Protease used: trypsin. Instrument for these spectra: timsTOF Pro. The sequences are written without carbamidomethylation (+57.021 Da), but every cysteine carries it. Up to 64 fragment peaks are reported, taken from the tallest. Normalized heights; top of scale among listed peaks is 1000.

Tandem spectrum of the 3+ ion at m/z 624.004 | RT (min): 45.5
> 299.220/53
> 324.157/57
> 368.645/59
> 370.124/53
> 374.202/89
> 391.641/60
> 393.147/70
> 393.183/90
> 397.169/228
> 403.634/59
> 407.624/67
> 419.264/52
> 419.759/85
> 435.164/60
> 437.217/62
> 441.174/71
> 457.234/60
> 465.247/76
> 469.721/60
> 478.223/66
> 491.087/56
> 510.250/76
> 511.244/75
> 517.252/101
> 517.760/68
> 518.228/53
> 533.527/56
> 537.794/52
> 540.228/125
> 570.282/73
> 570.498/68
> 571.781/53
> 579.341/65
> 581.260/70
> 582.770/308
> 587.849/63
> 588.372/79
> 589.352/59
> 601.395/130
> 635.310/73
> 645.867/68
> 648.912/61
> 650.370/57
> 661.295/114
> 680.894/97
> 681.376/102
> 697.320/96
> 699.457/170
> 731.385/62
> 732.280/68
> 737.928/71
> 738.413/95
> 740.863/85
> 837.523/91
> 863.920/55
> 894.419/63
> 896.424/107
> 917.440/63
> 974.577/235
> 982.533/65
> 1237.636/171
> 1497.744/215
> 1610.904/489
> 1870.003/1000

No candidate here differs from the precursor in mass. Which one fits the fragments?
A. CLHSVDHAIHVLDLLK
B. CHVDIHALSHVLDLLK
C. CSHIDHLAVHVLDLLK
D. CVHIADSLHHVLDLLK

CVHIADSLHHVLDLLK, choice D. b and y ions matched to peaks: 6 for A, 7 for B, 6 for C and 13 for D.

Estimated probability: 0.99
Assigned peaks: y5 (601.395) | y7 (837.523) | y7++ (419.264) | y8 (974.577) | y10++ (587.849) | y12++ (680.894) | y14 (1610.904) | b3 (397.169) | b4 (510.250) | b8 (896.424) | b9++ (517.252) | b11++ (635.310) | b13 (1497.744) | y10-NH3++ (579.341) | p (1870.003) | HIAD internal (437.217) | HVLD internal (465.247)